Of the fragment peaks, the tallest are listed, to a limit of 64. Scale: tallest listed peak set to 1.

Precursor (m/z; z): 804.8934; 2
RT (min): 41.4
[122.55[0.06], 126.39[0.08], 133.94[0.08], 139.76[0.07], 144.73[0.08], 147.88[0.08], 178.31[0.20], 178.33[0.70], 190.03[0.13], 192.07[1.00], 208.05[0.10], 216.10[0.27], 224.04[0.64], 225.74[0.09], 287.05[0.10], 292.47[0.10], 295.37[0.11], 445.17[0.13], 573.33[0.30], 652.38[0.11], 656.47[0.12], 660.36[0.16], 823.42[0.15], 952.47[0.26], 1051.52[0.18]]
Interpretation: SQNDLVEYSPVTEK (prob. 0.99)
Elemental formula: C69H109N17O27
Error: +2.7 ppm
Share of listed intensity explained: 24%
Bond coverage: 6 of 13
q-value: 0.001
Precursor neutral mass: 1607.772 Da
Termini: one end was not made by the enzyme
Order not shown by the fragments: S1-Q2, N3-D4, L5-V6, P10-K14
Peak labels:
b2: 216.10
b4: 445.17
y5: 573.33
y6: 660.36
y7: 823.42
y8: 952.47

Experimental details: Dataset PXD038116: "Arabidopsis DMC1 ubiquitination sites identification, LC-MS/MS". The sample: organism: Arabidopsis thaliana; material: recombinant DMC1 protein purified from Escherichia coli; treatment: in vitro ubiquitination assay. Digest: trypsin. The instrument in this experiment was Orbitrap Fusion Lumos.